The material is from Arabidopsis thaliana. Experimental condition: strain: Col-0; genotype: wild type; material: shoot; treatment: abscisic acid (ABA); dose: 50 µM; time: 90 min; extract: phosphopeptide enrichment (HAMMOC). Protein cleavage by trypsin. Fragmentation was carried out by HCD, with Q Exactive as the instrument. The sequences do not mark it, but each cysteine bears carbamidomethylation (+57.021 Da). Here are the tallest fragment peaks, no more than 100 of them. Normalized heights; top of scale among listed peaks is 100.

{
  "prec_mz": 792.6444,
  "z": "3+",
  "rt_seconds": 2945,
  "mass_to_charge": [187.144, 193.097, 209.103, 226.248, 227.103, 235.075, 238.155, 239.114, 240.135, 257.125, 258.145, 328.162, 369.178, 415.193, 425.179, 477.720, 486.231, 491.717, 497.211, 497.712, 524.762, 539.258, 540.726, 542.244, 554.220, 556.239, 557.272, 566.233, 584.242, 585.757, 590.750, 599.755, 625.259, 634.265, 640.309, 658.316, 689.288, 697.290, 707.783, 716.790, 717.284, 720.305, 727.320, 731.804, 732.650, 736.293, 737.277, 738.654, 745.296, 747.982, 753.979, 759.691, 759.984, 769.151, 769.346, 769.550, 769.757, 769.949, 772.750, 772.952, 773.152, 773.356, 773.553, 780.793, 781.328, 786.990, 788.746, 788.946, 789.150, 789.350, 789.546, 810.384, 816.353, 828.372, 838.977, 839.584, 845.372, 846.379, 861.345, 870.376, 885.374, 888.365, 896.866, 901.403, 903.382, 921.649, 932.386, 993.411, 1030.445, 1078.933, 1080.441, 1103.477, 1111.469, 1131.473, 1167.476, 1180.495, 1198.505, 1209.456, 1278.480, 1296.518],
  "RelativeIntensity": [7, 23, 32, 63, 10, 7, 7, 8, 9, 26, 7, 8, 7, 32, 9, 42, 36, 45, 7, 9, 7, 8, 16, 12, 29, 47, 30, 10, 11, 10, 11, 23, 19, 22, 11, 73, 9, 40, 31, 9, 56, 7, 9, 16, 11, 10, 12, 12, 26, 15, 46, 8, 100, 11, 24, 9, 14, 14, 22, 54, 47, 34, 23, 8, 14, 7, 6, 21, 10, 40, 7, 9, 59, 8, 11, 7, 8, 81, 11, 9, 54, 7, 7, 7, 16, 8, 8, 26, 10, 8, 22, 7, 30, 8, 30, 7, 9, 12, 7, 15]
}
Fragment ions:
209.103 b2
227.103 int PE
235.075 int SM[+15.9949]
239.114 y2-H2O
257.125 y2
328.162 y3
415.193 y4
425.179 b4
486.231 y5
491.717 b9-H3PO4++
497.211 y10++
497.712 y10++ 13C
539.258 y6-H2O
540.726 y11++
554.220 b5
556.239 b10-H3PO4++
557.272 y6
584.242 y12++
599.755 b11-H3PO4++
640.309 y7-H2O
658.316 y7
689.288 a6
697.290 y14++
716.790 b13-H3PO4++
717.284 b6
731.804 y15-H3PO4++
745.296 b14-H3PO4++
759.984 precursor-H3PO4+++
780.793 y15++
781.328 y16-H3PO4++
789.350 y8
816.353 b7
828.372 y9-H2O
846.379 y9
861.345 b16-H3PO4++
885.374 b8-H3PO4
896.866 b17-H3PO4++
932.386 b18-H3PO4++
993.411 y10
1080.441 y11
1103.477 y12-CH4SO
1111.469 b10-H3PO4
1167.476 y12
1198.505 b11-H3PO4
1209.456 b10
1278.480 b11-H2O
1296.518 y13
Best match: HASEEYVS[+79.9663]PESSM[+15.9949]GMTAASAHT
Assignment confidence: almost certain, 99%
Modified residues: phosphorylation on S8 and oxidation on M13; Monoisotopic mass: 2374.9083 Da; Precursor error: +1.3 ppm; Share of listed intensity explained: 59%; Cleavages seen: 18 of 21; Neutral mass: 2374.911 Da